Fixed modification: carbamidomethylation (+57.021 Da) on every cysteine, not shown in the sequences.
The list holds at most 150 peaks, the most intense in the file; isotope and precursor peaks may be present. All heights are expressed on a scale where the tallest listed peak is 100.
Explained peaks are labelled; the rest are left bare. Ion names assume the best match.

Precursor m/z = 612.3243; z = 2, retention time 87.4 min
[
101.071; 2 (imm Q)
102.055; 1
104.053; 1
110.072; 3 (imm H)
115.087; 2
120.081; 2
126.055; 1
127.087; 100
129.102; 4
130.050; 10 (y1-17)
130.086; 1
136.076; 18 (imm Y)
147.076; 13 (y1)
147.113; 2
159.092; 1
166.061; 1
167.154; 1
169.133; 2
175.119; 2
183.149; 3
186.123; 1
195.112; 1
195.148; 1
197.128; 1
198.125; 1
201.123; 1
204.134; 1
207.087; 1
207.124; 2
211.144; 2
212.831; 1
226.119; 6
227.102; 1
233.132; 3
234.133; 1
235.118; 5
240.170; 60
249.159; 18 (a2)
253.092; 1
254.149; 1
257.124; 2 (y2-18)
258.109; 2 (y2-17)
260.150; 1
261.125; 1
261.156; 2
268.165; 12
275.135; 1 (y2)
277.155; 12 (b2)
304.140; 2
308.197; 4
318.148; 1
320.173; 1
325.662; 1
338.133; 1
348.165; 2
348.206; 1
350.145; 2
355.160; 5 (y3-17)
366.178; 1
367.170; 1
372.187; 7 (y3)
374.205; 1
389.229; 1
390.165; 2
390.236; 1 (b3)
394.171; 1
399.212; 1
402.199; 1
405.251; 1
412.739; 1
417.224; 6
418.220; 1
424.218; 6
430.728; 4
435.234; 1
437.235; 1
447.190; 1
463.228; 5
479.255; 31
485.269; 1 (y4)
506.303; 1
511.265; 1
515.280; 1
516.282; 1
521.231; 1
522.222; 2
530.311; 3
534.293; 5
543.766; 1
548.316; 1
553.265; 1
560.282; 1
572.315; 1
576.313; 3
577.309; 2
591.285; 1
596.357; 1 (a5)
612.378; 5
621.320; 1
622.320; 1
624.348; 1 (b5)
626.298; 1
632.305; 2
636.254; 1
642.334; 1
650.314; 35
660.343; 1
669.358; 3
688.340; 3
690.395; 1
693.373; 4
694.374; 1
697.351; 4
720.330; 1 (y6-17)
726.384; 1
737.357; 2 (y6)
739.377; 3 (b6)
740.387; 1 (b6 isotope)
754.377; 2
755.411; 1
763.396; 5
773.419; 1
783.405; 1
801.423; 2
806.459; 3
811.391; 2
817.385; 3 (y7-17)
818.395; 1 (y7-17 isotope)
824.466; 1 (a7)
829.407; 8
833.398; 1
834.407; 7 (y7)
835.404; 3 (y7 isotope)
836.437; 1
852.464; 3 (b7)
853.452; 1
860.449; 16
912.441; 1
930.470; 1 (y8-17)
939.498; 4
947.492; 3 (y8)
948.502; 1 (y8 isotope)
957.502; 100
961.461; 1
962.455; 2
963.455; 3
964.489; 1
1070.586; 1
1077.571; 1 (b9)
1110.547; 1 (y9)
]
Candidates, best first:
1. IYLPHS(+27.99)LPQQ - fairly high
Modifications: formylation on S6
Calculated mass: 1222.6346 Da
Precursor error: -0.5 ppm
Matched intensity: 19%
Bonds covered: 9 of 9
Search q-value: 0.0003
Measured neutral mass: 1222.634 Da

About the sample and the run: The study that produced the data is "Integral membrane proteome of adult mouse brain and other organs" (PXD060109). The sample is from Mus musculus. Recorded for this sample: genotype: wild type; material: heart; extract: integral membrane fraction (carbonate-extracted); time: adult. Proteins were digested with trypsin.